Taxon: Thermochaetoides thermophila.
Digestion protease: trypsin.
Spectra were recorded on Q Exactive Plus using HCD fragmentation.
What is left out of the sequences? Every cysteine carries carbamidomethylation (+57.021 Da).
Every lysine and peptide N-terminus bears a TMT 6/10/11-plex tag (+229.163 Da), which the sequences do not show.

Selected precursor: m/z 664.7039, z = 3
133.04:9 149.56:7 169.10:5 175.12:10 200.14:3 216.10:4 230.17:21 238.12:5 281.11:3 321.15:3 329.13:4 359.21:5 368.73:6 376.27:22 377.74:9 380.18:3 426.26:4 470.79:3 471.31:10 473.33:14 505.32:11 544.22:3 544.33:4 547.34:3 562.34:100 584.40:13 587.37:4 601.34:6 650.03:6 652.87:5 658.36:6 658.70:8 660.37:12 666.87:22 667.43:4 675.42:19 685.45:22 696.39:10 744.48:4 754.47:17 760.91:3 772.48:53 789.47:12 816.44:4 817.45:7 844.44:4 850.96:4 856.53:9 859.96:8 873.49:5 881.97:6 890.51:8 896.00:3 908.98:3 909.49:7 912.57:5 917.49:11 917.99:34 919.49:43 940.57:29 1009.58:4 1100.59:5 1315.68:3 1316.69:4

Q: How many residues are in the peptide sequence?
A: The peptide has 13 residues.

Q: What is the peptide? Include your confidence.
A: ELEGWMKPTTSVR
Chance of being right: 0.99
Close rivals: none in contention

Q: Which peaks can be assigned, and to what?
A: 175.12: y1, 230.17: cleaved tag, 359.21: b1, 601.34: b3, 658.36: b4, 658.70: parent-H2O+++, 660.37: y6, 666.87: b7++, 696.39: y10++, 760.91: y11++, 816.44: b10++, 817.45: y12++, 844.44: b5, 850.96: b11-H2O++, 859.96: b11++

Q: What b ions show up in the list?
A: b1, b3, b4, b5, b7, b10 and b11.

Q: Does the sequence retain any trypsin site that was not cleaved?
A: Count: 0.

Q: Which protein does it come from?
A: Adenylosuccinate synthetase (CTHT_0026290, G0S6I0, Chaetomium thermophilum), residues 372 to 384.